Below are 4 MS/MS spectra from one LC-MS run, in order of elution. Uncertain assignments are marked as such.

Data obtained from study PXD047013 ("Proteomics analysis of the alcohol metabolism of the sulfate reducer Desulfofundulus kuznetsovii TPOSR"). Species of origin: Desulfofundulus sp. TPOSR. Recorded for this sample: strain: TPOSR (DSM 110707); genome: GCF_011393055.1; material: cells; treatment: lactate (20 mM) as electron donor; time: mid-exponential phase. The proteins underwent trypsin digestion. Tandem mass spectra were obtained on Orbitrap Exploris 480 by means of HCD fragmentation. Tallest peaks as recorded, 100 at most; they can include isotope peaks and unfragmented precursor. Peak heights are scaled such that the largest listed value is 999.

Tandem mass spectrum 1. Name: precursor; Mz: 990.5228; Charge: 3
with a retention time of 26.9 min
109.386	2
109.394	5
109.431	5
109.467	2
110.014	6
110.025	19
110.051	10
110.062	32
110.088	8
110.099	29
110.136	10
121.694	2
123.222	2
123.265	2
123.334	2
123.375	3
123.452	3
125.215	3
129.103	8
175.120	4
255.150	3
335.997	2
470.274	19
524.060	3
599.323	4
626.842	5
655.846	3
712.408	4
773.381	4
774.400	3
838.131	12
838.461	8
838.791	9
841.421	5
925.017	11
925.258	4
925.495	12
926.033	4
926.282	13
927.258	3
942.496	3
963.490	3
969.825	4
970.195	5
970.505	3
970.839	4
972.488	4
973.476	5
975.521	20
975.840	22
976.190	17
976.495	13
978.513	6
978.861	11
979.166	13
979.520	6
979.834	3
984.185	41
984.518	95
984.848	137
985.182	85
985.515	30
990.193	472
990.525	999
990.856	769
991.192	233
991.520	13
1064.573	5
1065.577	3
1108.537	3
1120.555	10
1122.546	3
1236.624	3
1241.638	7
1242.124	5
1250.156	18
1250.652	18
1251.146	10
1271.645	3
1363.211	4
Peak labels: 175.120 -> y1, 255.150 -> y2-17, 470.274 -> y4, 599.323 -> y5, 712.408 -> b13^2+, 773.381 -> y14^2+, 841.421 -> b8, 925.017 -> b18^2+, 984.185 -> prec-18^3+, 984.518 -> prec-17^3+, 984.848 -> prec-17^3+ isotope, 985.182 -> prec-17^3+ 2nd isotope, 985.515 -> prec-17^3+ 3rd isotope, 990.193 -> prec^3+, 990.525 -> prec^3+ isotope, 990.856 -> prec^3+ 2nd isotope, 991.192 -> prec^3+ 3rd isotope, 1064.573 -> y19^2+, 1120.555 -> y9, 1241.638 -> b23-17^2+, 1250.156 -> b23^2+, 1250.652 -> b23^2+ isotope, 1251.146 -> b23^2+ 2nd isotope
Putative peptide: QVGGDRVEVTRLLPAGAEPHTWEPTPR isolated at M+1
Confidence in the match: 0.60
Not ruled out: another sequence or form [0.40]

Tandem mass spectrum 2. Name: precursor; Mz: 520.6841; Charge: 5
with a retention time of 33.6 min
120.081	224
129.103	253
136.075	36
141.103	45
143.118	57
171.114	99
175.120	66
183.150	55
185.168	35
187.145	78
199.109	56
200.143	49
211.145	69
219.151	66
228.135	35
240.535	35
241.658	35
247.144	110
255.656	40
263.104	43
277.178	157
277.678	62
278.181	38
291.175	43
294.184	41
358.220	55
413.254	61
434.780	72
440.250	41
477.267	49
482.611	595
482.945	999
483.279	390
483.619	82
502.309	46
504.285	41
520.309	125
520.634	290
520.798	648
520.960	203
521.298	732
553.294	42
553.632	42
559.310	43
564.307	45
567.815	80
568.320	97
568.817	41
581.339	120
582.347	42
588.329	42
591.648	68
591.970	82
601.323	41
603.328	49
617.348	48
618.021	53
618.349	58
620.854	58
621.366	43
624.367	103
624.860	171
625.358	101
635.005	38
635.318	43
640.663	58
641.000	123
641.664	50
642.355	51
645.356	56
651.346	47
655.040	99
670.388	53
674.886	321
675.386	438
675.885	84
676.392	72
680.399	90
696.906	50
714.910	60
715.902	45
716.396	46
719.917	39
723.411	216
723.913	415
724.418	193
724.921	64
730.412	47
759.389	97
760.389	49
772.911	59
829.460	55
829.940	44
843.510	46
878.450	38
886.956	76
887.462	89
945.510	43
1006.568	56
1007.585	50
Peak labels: 120.081 -> imm F, 136.075 -> imm Y, 141.103 -> b3-18^2+, 143.118 -> a2, 171.114 -> b2, 175.120 -> y1, 247.144 -> b5-17^2+, 255.656 -> b5^2+, 291.175 -> b6^2+, 413.254 -> b4, 477.267 -> y11^3+, 553.294 -> y13^3+, 553.632 -> y13^3+ isotope, 564.307 -> b6-17, 581.339 -> b6, 582.347 -> b6 isotope, 588.329 -> y4, 591.648 -> y14^3+, 640.663 -> y15^3+, 641.000 -> y15^3+ isotope, 645.356 -> y5, 651.346 -> y10^2+, 680.399 -> b7, 759.389 -> y6, 760.389 -> y6 isotope, 772.911 -> y12^2+, 829.460 -> y13^2+, 878.450 -> y14-17^2+, 886.956 -> y14^2+, 887.462 -> y14^2+ isotope
Putative peptide: VAKNPAVFDLDKLNW[+15.9949]LNGHYIR
Confidence in the match: 0.70
Not ruled out: another sequence or form [0.30]

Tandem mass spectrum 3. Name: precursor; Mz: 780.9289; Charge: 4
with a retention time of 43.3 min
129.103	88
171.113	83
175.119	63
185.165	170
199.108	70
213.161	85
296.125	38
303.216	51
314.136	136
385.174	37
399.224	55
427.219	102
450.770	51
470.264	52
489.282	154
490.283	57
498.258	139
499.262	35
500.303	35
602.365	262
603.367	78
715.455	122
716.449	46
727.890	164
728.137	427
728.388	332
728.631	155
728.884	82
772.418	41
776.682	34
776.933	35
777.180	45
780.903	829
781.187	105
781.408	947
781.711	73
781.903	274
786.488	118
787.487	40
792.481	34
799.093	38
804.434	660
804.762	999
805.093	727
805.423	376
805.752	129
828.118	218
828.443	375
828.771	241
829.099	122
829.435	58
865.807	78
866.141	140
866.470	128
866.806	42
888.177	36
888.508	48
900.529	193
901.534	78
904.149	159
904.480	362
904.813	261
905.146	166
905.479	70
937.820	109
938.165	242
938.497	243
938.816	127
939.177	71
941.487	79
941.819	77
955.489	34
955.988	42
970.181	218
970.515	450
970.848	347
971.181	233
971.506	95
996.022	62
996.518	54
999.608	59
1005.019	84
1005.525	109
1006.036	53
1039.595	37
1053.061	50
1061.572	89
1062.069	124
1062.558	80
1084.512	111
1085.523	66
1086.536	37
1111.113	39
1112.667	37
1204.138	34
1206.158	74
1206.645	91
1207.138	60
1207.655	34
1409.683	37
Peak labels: 175.119 -> y1, 303.216 -> y2, 450.770 -> y8^2+, 489.282 -> y4, 490.283 -> y4 isotope, 500.303 -> y9^2+, 602.365 -> y5, 603.367 -> y5 isotope, 715.455 -> y6, 776.682 -> prec-17^4+, 776.933 -> prec-17^4+ isotope, 777.180 -> prec-17^4+ 2nd isotope, 786.488 -> y7, 787.487 -> y7 isotope, 792.481 -> y15^2+, 900.529 -> y8, 901.534 -> y8 isotope, 955.489 -> b18^2+, 955.988 -> b18^2+ isotope, 996.022 -> b19-18^2+, 996.518 -> b19-18^2+ isotope, 999.608 -> y9, 1005.019 -> b19^2+, 1005.525 -> b19^2+ isotope, 1053.061 -> b20-17^2+, 1061.572 -> b20^2+, 1062.069 -> b20^2+ isotope, 1084.512 -> b10, 1085.523 -> b10 isotope, 1111.113 -> b21^2+, 1112.667 -> y10, 1409.683 -> b13
Putative peptide: GAW[+31.9898]LSTHGELPVEKTLTGVLVNAIIGEKR
Confidence in the match: 0.85
Not ruled out: another sequence or form [0.15]

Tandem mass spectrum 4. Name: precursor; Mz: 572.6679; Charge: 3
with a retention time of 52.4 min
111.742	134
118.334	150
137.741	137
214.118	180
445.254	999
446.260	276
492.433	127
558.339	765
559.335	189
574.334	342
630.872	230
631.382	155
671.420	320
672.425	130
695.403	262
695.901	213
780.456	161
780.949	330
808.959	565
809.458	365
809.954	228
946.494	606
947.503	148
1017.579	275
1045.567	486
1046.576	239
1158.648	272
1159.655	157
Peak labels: no assignments
Putative peptide: unidentified